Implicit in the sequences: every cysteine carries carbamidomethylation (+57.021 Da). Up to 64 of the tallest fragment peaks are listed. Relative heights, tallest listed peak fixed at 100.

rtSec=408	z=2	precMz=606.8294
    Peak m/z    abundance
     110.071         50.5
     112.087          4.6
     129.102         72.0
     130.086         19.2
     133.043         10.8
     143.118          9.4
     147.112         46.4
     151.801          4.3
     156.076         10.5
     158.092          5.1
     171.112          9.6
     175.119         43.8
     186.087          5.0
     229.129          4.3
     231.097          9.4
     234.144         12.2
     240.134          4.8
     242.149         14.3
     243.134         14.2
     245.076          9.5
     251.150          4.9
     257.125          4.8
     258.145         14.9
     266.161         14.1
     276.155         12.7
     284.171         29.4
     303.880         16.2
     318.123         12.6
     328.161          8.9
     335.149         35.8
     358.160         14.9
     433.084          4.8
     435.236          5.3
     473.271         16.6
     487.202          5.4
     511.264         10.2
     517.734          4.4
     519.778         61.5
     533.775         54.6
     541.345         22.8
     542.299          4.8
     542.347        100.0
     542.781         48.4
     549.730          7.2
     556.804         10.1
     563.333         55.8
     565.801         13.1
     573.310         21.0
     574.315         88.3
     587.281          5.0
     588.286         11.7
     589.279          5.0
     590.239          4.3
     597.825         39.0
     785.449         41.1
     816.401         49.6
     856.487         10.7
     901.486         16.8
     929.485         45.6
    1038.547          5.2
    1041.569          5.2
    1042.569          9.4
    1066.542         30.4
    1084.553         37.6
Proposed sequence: KCLREEIHK, 0.90
Molecular formula: C51H89N17O15S | Calculated monoisotopic mass: 1211.6445 Da | Precursor error: -0.2 ppm | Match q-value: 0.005 | Protein's organism: Homo sapiens | Order not shown by the fragments: C2-E6
Identified fragments: {"Imm-H": 110.071, "Imm-R-NH3": 112.087, "y1-H2O": 129.102, "y1-NH3": 130.086, "Imm-C(cam)": 133.043, "y1": 147.112, "y2-H2O": 266.161, "y2": 284.171, "b8²⁺": 533.775, "y8²⁺": 542.781, "parent-H2O²⁺": 597.825, "b6": 816.401, "a7": 901.486, "b7": 929.485, "a8": 1038.547, "b8": 1066.542, "y8": 1084.553}

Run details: Sample: Homo sapiens. Sample details: material: right atrium biopsy; clinical group: mitral valve regurgitation; fraction: 4. Proteins were cut into peptides with trypsin. The spectra come from Q Exactive, and fragmentation was by HCD.